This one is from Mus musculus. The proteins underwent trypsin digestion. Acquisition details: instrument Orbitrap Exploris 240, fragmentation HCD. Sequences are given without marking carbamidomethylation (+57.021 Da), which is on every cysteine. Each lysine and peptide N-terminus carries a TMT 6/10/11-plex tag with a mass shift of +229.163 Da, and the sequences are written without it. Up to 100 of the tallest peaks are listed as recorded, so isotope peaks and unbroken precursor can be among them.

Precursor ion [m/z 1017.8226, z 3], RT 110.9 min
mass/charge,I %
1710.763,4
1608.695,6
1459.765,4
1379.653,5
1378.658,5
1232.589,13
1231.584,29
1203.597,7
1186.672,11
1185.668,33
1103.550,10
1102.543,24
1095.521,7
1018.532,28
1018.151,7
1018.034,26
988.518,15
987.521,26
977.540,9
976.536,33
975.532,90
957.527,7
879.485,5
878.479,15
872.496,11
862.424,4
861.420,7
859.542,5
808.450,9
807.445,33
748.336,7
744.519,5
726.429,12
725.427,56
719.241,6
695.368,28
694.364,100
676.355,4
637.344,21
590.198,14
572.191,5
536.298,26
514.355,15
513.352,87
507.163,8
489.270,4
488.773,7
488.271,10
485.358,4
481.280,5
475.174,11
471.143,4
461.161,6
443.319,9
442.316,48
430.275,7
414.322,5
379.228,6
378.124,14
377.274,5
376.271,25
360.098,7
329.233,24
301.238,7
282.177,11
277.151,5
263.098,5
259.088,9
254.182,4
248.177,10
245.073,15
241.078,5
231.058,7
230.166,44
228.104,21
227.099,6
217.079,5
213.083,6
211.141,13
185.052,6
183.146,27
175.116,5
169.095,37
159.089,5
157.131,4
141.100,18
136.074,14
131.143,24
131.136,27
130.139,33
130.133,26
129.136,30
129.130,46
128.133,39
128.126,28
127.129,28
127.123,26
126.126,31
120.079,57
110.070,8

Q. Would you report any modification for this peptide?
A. No, nothing to report.

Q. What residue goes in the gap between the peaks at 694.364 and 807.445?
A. The gap equals 113.081 and corresponds to leucine or isoleucine (L/I), which has a residue mass of 113.084.

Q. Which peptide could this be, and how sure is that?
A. {"VLAPDFDDEFDDEEPLPAIGTCK": 0.99}

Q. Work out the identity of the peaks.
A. 376.271 -> y1, 536.298 -> y2, 637.344 -> y3, 694.364 -> y4, 807.445 -> y5, 878.479 -> y6, 975.532 -> y7, 488.271 -> y7 2+, 1185.668 -> y9, 329.233 -> b1, 442.316 -> b2, 513.352 -> b3, 725.427 -> b5, 872.496 -> b6, 987.521 -> b7, 1102.543 -> b8, 1231.584 -> b9, 1378.658 -> b10, 1608.695 -> b12, 676.355 -> y4-H2O, 957.527 -> y7-H2O, 301.238 -> a1, 414.322 -> a2, 485.358 -> a3, 1203.597 -> a9, 141.100 -> internal AP-CO, 169.095 -> internal AP, 183.146 -> internal PL-CO, 211.141 -> internal PL, 213.083 -> internal PD, 217.079 -> internal DE-CO, 227.099 -> internal EP, 231.058 -> internal DD, 241.078 -> internal EE-H2O, 245.073 -> internal DE, 259.088 -> internal EE, 263.098 -> internal DF, 282.177 -> internal LAP, 360.098 -> internal DDE, 378.124 -> internal DFD, 379.228 -> internal PLPA, 475.174 -> internal PDFD, 507.163 -> internal FDDE, 590.198 -> internal PDFDD, 719.241 -> internal PDFDDE, 120.079 -> immonium F, 230.166 -> whole tag, 126.126 -> reporter ion, 127.123 -> reporter ion, 127.129 -> reporter ion, 128.126 -> reporter ion, 128.133 -> reporter ion, 129.130 -> reporter ion, 129.136 -> reporter ion, 130.133 -> reporter ion, 130.139 -> reporter ion, 131.136 -> reporter ion, 131.143 -> reporter ion, 377.274 -> y1 13C, 443.319 -> b2 13C, 488.773 -> y7 2+ 13C, 514.355 -> b3 13C, 695.368 -> y4 13C, 726.429 -> b5 13C, 808.450 -> y5 13C, 879.485 -> y6 13C, 976.536 -> y7 13C, 977.540 -> y7 13C2, 988.518 -> b7 13C, 1103.550 -> b8 13C, 1186.672 -> y9 13C, 1232.589 -> b9 13C, 1379.653 -> b10 13C

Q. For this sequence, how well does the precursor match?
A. Taking 1017.8352 as the calculated m/z, the error equals -12.3 ppm.

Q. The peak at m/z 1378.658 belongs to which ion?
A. The m/z 1378.658 peak is b10, meaning the first 10 residues (VLAPDFDDEF), charge 1+.